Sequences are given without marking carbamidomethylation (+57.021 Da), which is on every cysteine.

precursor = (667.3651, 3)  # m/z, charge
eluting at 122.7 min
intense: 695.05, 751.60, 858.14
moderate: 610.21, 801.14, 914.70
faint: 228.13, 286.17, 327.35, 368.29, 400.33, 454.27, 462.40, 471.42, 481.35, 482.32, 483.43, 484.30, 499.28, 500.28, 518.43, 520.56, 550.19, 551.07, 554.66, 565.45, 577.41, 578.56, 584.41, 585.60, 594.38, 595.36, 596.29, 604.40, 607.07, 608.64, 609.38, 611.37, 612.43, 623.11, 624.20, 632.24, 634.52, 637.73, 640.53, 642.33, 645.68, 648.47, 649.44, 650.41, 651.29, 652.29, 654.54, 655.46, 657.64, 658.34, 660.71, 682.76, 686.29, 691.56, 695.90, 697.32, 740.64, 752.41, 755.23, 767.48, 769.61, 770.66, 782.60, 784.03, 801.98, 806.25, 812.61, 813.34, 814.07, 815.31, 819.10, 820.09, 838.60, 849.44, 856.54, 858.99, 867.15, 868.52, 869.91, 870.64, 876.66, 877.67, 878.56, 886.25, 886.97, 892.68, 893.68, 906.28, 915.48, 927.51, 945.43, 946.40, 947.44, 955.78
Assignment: TAINVLGDSYGAAIVAHLSK
Certainty: 0.99
Mass error: -0.2 ppm | Matched intensity: 66% | Backbone bonds with an ion: 8 of 19 | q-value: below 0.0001
Assigned peaks: b3 = 286.17; b4 = 400.33; b5-H2O = 481.35; b5-NH3 = 482.32; b5-NH3 13C = 483.43; y4 = 484.30; b5 = 499.28; b5 13C = 500.28; y11²⁺ = 565.45; b6-H2O = 594.38; y18³⁺ = 610.21; b6 = 612.43; y6 = 654.54; y14²⁺ = 695.05; y15²⁺ = 751.60; y16²⁺ = 801.14; y17²⁺ = 858.14; y18²⁺ = 914.70

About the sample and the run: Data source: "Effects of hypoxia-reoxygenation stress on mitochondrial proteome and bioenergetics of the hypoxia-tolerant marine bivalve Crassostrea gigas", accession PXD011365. The material is from Magallana gigas. The sample: material: gill mitochondria; extract: phosphoprotein-enriched mitochondrial proteins. Proteins were digested with trypsin. Which fragmentation method? CID. Low-resolution MS/MS; allow 0.5 m/z on fragment masses.